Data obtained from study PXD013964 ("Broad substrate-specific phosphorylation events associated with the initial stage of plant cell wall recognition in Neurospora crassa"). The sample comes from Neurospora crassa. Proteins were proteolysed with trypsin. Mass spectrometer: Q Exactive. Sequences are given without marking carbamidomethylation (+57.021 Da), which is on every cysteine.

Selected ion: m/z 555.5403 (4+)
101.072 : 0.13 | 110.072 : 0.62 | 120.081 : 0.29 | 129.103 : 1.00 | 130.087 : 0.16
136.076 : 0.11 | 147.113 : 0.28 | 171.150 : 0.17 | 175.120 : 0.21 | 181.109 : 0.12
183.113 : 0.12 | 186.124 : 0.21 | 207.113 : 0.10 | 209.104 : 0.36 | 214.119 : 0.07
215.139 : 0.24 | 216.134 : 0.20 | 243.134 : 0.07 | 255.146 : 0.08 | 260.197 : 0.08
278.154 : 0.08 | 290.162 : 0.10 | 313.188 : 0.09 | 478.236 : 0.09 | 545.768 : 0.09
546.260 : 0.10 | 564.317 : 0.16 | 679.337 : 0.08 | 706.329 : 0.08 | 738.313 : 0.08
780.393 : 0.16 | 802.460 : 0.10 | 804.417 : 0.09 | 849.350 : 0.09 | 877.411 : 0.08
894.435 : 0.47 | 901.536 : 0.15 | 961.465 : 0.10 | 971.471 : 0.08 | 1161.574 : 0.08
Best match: VVNVPANQHVEEVSEGERVK
ID confidence: about even
Interpreted peaks: 101.072 imm. Q, 110.072 imm. H, 129.103 y1-18, 130.087 y1-17, 147.113 y1, 171.150 a2, 313.188 b3, 804.417 y7, 1161.574 y10